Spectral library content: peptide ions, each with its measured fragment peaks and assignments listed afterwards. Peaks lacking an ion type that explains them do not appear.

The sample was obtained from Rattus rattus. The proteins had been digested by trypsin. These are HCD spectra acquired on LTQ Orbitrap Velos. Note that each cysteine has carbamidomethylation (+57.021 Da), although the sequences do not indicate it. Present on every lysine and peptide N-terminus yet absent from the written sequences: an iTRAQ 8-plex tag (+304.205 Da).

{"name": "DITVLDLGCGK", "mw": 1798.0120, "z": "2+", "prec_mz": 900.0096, "ms2": [[133.043, 3, "immonium C(cam)"], [201.124, 5, "int TV"], [229.118, 3, "int LD"], [305.209, 4, "intact tag"], [420.236, 100, "b1"], [451.315, 5, "y1"], [505.326, 6, "a2"], [508.337, 4, "y2"], [533.320, 16, "b2"], [616.358, 19, "b3-H2O"], [634.368, 16, "b3"], [705.442, 3, "a4"], [715.426, 5, "b4-H2O"], [725.390, 3, "y4"], [733.437, 8, "b4"], [846.520, 3, "b5"], [961.548, 6, "b6"]]}
Posterior probability: 99%

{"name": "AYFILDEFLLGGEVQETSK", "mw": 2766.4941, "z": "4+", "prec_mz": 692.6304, "ms2": [[102.055, 19, "immonium E"], [187.071, 14, "int GE"], [228.135, 16, "int VQ"], [229.118, 18, "int LD"], [244.093, 35, "int GGE"], [245.077, 36, "int DE"], [261.160, 9, "y2-NH3^2"], [305.209, 17, "intact tag"], [343.161, 11, "int GGEV"], [357.176, 16, "int EVQ"], [358.157, 11, "int LDE"], [376.246, 37, "b1"], [439.748, 9, "y5-H2O^2"], [451.316, 44, "y1"], [538.347, 46, "y2"], [539.306, 53, "b2"], [639.394, 39, "y3"], [658.375, 13, "a3"], [686.377, 100, "b3"], [750.424, 11, "y4-H2O"], [768.433, 21, "y4"], [799.462, 62, "b4"], [879.466, 9, "y5-NH3"], [896.495, 21, "y5"], [912.548, 19, "b5"], [1027.567, 28, "b6"], [1156.617, 36, "b7"], [1303.683, 15, "b8"]]}
Posterior probability: 99%

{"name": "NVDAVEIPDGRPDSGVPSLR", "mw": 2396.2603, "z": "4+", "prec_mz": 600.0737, "ms2": [[102.055, 3, "immonium E"], [175.118, 5, "y1"], [229.117, 3, "int VE"], [236.647, 2, "y4^2"], [419.252, 10, "b1"], [426.209, 4, "int PDGR"], [451.567, 6, "y13^3"], [455.260, 2, "y4-NH3"], [472.286, 6, "y4"], [518.319, 4, "b2"], [570.808, 41, "y11^2"], [628.318, 5, "y12^2"], [628.823, 5, "y12^2+i"], [633.346, 15, "b3"], [638.284, 3, "int PDGRPD"], [667.844, 3, "y13-H2O^2"], [668.339, 4, "y13-NH3^2"], [676.847, 100, "y13^2"], [704.383, 28, "b4"], [715.409, 9, "y7"], [733.390, 13, "y14^2"], [788.908, 3, "y15-H2O^2"], [789.407, 4, "y15-H2O^2+i"], [797.910, 17, "y15^2"], [803.451, 12, "b5"], [847.443, 3, "y16^2"], [882.960, 2, "y17^2"], [913.960, 3, "b15^2"], [927.488, 6, "y9"], [932.494, 24, "b6"], [1045.578, 5, "b7"]]}
Posterior probability: 99%